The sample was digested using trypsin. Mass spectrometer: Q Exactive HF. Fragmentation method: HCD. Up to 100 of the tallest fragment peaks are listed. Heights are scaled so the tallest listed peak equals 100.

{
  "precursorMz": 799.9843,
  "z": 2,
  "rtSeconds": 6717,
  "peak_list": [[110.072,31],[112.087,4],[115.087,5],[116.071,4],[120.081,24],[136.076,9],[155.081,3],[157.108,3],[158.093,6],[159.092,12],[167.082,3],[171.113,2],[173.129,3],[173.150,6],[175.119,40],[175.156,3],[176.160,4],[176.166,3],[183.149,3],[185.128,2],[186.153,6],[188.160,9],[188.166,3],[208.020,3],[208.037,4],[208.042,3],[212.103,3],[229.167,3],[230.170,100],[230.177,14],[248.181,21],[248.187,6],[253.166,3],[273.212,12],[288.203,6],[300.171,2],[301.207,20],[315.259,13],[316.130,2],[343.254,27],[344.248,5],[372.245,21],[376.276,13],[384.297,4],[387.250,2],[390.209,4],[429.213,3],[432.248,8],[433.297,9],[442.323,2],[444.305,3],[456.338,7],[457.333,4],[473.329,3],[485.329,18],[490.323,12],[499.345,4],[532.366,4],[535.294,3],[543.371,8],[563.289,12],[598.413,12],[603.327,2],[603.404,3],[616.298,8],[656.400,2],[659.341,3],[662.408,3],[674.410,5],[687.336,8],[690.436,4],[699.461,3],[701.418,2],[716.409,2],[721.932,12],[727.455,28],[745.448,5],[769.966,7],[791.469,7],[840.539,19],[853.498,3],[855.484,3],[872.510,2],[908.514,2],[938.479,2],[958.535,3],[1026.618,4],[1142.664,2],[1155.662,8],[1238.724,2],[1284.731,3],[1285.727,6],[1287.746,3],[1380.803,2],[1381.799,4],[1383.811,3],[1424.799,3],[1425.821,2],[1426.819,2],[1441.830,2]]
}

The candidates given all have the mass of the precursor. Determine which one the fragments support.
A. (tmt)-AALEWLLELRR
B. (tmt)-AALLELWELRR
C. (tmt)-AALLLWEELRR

Choose B, (tmt)-AALLELWELRR. How many b and y ions match? 7 for A, 11 for B and 8 for C.

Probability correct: 99%
Fragment ions: imm R-17 at 112.087; y1-18 at 157.108; y1-17 at 158.093; imm W at 159.092; y1 at 175.119; tag ion at 230.170; a1 at 273.212; b1 at 301.207; a2 at 344.248; b2 at 372.245; internal ELW at 429.213; y3 at 444.305; a3 at 457.333; b3 at 485.329; b4 at 598.413; a5 at 699.461; b5 at 727.455; precursor-17^2 at 791.469; b6 at 840.539; y6-17 at 855.484; y6 at 872.510; b7 at 1026.618; b8 at 1155.662
Likely co-fragmented peptide: (tmt)-LLSMAYSAVGK(tmt)/2 at m/z 799.47, with y1 at 376.276; y2 at 433.297; b2 at 456.338; y3 at 532.366; b3 at 543.371; y4 at 603.404; b4 at 674.410; y5 at 690.436; b5 at 745.448; y6 at 853.498; b6 at 908.514